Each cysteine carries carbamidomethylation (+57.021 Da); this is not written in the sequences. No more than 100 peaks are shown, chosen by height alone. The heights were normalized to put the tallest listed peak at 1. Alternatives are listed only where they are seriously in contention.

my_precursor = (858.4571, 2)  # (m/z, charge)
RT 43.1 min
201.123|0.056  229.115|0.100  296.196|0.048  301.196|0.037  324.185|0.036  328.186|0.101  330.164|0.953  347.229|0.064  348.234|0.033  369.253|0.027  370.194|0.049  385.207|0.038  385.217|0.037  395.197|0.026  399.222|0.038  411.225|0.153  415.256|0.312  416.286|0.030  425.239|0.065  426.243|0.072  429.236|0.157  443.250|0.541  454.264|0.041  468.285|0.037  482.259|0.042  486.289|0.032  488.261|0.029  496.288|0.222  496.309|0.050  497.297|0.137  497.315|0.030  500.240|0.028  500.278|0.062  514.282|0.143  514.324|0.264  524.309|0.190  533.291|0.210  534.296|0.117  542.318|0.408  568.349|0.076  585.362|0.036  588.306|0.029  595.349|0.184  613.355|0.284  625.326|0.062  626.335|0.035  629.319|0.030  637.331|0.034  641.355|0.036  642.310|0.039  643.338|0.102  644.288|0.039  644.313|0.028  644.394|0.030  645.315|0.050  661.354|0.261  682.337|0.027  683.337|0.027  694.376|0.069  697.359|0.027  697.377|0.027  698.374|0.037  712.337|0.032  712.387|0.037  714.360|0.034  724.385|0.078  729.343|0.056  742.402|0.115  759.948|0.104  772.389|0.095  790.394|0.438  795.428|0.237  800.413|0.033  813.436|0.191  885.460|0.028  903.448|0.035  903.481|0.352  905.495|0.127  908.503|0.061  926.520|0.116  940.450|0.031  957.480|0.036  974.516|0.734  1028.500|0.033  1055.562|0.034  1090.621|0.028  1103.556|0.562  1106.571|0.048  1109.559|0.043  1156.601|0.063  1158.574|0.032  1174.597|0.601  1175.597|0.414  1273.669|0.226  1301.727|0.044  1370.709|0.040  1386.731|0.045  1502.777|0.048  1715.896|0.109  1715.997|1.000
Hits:
- TLDLVAEALEQGETVK - high, 99%
Modified residues: none
Elemental formula: C74H126N18O28
Calculated mass: 1714.8989 Da
Error: +0.4 ppm
Intensity explained: 67%
Cleavages seen: 10 of 15
Protein: Integration host factor subunit alpha (ihfA, B8H546)
Residues: 33-48
Organism: Caulobacter vibrioides
Neutral mass: 1714.900 Da
Explained peaks:
y3: 347.229
y5: 533.291
y6: 661.354
y7: 790.394
y8: 903.481
y9: 974.516
y10: 1103.556
y11: 1174.597
y12: 1273.669
y12²⁺: 637.331
b3: 330.164
b4: 443.250
b5: 542.318
b6: 613.355
b7: 742.402
b8: 813.436
b9: 926.520
b10: 1055.562
y6-H2O: 643.338
y7-H2O: 772.389
y8-H2O: 885.460
y9-NH3: 957.480
b4-H2O: 425.239
b5-H2O: 524.309
b6-H2O: 595.349
b7-H2O: 724.385
b8-H2O: 795.428
b9-H2O: 908.503
a4: 415.256
a5: 514.324
a6: 585.362
prec: 1715.896
int TV: 201.123
int DLV: 328.186
int AEAL: 385.207
int DLVA: 399.222
y3 isotope: 348.234
y5 isotope: 534.296
y11 isotope: 1175.597

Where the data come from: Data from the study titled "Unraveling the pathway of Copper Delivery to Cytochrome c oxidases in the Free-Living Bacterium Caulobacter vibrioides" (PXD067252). Species sampled: Caulobacter vibrioides NA1000. The sample: strain: NA1000; material: whole cells. Digestion of the proteins employed trypsin. Data were collected on timsTOF Pro.